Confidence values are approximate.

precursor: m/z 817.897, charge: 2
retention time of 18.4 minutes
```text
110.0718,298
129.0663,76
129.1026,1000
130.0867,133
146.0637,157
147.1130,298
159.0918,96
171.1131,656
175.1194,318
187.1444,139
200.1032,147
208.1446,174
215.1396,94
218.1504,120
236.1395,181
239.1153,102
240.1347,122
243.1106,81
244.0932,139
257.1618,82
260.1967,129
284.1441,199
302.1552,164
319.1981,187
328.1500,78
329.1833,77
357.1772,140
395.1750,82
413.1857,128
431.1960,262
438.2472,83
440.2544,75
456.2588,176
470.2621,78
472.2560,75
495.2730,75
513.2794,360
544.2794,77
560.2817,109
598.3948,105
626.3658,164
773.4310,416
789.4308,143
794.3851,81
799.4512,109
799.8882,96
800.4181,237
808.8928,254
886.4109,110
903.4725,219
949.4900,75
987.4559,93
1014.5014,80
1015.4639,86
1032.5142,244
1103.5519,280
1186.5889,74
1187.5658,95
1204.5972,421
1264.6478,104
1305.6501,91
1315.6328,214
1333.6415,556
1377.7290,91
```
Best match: (+42.01)-MKETAENYLGHTAK
Assignment confidence: 0.85
Elemental formula: C70H111N19O24S; Calculated mass: 1633.7770 Da; Explained intensity: 64%; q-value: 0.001; Species: Homo sapiens; Observed mass: 1633.779 Da
Fragment matches: 110.0718: imm. H | 129.1026: y1-18 | 130.0867: y1-17 | 146.0637: a1 | 147.1130: y1 | 171.1131: int LG | 218.1504: y2 | 239.1153: int HT | 244.0932: int EN | 284.1441: b2-18 | 302.1552: b2 | 319.1981: y3 | 413.1857: b3-18 | 431.1960: b3 | 438.2472: y4-18 | 456.2588: y4 | 495.2730: y5-18 | 513.2794: y5 | 626.3658: y6 | 789.4308: y7 | 808.8928: p-18^2 | 903.4725: y8 | 1014.5014: y9-18 | 1032.5142: y9 | 1103.5519: y10 | 1186.5889: y11-18 | 1187.5658: y11-17 | 1204.5972: y11 | 1315.6328: y12-18 | 1333.6415: y12

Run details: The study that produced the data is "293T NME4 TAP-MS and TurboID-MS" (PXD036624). Species of origin: Homo sapiens. Stable HEK293T cells expressing SFB-tagged or TurboID-fused NME4; membrane and soluble fractions pooled; affinity purification (TAP or streptavidin); SDS-PAGE gel bands in-gel trypsin digested; nano reverse-phase C18 LC-MS/MS on an Orbitrap. Recorded for this sample: strain: HEK293T; material: cells; treatment: bait: NME4. The protein sample was treated with trypsin for digestion. How were the spectra acquired? On Q Exactive HF, using HCD.